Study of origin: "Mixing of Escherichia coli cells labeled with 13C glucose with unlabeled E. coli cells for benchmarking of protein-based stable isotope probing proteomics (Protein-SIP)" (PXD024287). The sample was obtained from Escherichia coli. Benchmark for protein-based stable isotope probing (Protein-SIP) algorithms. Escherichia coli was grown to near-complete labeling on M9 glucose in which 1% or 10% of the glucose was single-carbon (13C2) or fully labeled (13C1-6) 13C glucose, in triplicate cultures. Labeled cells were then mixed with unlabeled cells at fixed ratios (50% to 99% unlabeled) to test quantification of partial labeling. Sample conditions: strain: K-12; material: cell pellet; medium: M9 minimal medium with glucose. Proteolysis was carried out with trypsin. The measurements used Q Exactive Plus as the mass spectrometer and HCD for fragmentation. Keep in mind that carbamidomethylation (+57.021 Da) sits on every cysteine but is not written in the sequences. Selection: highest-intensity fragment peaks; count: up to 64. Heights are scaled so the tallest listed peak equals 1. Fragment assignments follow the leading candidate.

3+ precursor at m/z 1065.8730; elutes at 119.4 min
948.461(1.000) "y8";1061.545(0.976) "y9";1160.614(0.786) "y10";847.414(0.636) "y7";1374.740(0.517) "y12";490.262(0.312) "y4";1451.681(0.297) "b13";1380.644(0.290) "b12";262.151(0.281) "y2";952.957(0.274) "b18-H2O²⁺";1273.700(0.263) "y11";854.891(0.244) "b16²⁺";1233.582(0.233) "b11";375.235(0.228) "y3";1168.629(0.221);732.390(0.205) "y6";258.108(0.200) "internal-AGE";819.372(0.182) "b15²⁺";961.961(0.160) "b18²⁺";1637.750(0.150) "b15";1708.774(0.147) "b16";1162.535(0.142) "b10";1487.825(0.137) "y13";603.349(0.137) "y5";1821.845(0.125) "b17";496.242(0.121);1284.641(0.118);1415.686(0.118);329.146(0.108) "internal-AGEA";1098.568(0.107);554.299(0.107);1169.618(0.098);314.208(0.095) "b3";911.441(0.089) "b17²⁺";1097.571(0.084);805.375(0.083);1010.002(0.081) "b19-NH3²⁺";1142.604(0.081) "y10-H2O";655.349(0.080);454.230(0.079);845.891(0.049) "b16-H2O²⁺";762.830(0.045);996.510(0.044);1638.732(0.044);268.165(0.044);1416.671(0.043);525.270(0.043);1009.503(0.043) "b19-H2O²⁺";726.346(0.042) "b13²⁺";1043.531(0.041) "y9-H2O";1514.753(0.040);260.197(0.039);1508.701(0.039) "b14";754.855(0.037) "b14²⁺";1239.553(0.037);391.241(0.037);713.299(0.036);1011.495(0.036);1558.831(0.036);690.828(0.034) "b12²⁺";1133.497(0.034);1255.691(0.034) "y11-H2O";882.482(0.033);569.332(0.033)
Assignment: IVTFDGDREEAFAGEAITLVLTDEIDISR
Conf.: confident, 99%
Elemental formula: C140H223N35O50; Calculated mass: 3194.5983 Da; Precursor mass error: -0.4 ppm; Backbone bonds with an ion: 19 of 28; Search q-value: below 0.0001; Source protein: Sulfate adenylyltransferase subunit 1 (cysN, Q8X7X7); Position in protein: 292-320; Organism: Escherichia coli; Observed mass: 3194.597 Da